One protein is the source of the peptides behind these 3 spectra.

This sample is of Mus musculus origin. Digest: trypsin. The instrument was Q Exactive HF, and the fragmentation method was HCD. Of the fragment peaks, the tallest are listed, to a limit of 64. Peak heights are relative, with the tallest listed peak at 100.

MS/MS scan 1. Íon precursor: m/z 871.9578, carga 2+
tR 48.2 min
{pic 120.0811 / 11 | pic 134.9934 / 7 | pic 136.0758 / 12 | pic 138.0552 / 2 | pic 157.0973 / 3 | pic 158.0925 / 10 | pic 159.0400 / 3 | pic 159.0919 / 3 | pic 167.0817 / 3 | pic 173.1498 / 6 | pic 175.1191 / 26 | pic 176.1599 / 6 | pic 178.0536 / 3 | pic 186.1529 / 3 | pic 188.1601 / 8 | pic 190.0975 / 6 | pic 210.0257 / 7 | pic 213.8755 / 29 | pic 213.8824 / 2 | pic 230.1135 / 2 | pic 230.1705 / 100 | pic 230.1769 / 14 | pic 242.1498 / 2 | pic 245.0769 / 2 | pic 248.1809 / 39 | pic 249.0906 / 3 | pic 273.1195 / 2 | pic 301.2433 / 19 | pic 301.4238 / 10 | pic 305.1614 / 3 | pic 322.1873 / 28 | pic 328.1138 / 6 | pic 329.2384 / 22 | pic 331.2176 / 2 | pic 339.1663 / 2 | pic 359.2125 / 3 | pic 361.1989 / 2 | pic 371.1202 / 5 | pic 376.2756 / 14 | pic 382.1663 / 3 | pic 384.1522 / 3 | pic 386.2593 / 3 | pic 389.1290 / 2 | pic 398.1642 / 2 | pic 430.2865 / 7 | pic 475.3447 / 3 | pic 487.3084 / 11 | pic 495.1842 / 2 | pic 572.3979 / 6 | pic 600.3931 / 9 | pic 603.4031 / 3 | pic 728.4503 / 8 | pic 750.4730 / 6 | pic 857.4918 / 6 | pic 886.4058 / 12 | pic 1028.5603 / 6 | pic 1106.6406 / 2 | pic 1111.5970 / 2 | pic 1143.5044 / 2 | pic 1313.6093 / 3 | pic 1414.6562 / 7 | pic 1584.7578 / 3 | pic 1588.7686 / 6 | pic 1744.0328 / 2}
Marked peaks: y1 (175.1191) | y2 (322.1873) | y7 (886.4058) | y9 (1143.5044) | y11 (1313.6093) | y12 (1414.6562) | b1 (329.2384) | b2 (430.2865) | b3 (487.3084) | b4 (600.3931) | b5 (728.4503) | b6 (857.4918) | b8 (1028.5603) | y1-17 (158.0925) | y2-17 (305.1614) | b9-18 (1111.5970) | a1 (301.2433) | a4 (572.3979) | internal-GNT (273.1195) | imm F (120.0811) | imm Y (136.0758) | cleaved tag (230.1705)
Top hit: (tmt)-VTGLQEGNTYEFR - 90%

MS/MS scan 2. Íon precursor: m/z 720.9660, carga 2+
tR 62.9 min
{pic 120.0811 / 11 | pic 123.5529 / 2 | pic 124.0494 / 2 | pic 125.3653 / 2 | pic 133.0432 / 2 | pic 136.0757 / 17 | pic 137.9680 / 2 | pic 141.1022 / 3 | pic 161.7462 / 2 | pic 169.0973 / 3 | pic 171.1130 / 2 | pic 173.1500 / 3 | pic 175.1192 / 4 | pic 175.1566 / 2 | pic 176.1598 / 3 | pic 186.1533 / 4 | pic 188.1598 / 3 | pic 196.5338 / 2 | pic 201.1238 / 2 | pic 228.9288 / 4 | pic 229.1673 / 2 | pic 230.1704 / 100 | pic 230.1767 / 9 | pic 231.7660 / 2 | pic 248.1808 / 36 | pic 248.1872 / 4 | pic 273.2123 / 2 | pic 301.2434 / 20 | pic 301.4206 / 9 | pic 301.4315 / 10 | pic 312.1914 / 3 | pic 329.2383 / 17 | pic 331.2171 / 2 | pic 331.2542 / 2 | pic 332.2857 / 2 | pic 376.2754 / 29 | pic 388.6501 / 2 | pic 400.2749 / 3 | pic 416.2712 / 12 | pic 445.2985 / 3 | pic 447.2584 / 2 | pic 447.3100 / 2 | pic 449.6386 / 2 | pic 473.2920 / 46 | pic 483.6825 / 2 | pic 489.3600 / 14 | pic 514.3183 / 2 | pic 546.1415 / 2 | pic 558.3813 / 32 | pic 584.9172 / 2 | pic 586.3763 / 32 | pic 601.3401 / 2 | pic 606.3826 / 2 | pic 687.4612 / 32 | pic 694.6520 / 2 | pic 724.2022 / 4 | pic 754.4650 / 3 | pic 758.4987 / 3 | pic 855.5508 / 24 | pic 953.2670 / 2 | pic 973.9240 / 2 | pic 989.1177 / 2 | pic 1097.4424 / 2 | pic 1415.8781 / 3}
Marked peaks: y1 (376.2754) | y2 (489.3600) | y4 (687.4612) | y5 (758.4987) | y6 (855.5508) | b1 (329.2383) | b2 (416.2712) | b3 (473.2920) | b4 (586.3763) | b6 (754.4650) | a1 (301.2434) | a3 (445.2985) | a4 (558.3813) | internal-PA-28 (141.1022) | internal-PA (169.0973) | internal-GI (171.1130) | internal-PTL (312.1914) | cleaved tag (230.1704)
Top hit: (tmt)-VSGIPAPTLK(tmt) - 99%

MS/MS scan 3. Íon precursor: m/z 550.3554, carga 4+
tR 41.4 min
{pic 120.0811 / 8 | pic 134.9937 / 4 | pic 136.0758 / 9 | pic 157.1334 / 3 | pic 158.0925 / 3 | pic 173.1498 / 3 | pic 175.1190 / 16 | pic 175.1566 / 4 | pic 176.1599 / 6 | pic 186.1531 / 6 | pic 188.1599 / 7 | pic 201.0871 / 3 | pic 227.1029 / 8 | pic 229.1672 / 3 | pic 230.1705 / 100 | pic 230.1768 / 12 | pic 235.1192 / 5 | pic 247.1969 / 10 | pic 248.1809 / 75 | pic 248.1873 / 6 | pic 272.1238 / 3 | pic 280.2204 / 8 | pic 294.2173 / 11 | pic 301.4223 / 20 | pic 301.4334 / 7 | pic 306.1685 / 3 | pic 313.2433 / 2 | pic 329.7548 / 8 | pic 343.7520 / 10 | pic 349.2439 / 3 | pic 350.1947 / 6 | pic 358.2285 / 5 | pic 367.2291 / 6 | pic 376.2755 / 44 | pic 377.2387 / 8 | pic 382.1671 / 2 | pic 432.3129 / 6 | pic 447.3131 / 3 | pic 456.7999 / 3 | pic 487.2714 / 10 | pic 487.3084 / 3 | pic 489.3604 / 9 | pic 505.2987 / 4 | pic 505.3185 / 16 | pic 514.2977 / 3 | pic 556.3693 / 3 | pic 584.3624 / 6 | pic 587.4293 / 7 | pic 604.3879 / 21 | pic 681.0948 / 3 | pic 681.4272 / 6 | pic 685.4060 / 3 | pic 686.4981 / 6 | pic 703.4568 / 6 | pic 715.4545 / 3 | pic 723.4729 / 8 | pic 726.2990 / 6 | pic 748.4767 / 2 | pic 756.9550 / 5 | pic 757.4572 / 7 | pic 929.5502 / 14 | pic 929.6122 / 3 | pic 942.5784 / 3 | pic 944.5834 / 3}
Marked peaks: y1 (376.2755) | y2 (505.3185) | y3 (604.3879) | y4 (703.4568) | y6 (929.5502) | y9(2+) (756.9550) | b1 (587.4293) | b1(2+) (294.2173) | b2 (686.4981) | b2(2+) (343.7520) | b4(2+) (456.7999) | b7(2+) (748.4767) | y2-18 (487.3084) | internal-PEK(tmt) (584.3624) | cleaved tag (230.1705) | y9(2+) isotope (757.4572)
Top hit: (tmt)-K(tmt)VPEK(tmt)PEVVEK(tmt) - 99%

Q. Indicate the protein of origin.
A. Titin (Ttn, A2ASS6).